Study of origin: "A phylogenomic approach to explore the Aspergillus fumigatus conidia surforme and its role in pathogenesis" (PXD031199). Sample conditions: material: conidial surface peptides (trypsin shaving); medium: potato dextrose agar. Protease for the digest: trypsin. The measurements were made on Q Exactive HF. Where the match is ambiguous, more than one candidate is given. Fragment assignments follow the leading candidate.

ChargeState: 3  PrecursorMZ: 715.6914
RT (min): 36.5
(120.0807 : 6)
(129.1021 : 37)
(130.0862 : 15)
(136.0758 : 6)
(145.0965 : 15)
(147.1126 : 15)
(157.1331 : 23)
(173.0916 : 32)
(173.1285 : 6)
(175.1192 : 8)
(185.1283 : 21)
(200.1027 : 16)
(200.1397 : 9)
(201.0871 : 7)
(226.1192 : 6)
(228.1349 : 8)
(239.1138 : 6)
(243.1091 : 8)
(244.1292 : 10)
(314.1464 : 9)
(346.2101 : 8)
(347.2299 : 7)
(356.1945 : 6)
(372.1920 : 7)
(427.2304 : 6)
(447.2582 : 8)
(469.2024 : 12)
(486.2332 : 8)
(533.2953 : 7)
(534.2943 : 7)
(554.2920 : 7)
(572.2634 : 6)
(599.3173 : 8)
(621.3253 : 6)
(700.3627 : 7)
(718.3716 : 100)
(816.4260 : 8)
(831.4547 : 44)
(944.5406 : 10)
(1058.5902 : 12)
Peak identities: y1-H2O+ (129.10) | y1-NH3+ (130.09) | y1+ (147.11) | a2+ (157.13) | b2+ (185.13) | y3+ (347.23) | y5+ (533.30) | y7+ (816.43)
Proposed peptide: LAEDQGEKRSQSPWGETVK
Match confidence: 90%
Mass error: +1.2 ppm; Share of listed intensity explained: 25%; Measured neutral mass: 2144.052 Da
Likely also present: TAAQNIIPSSTGAAK/2 at m/z 715.38, with b2+ (173.09) | b3+ (244.13) | y4+ (346.21) | y5+ (447.26) | b5+ (486.23) | b6+ (599.32) | y7+ (621.33) | y8+ (718.37) | y9+ (831.45) | y10+ (944.54) | y11+ (1058.59)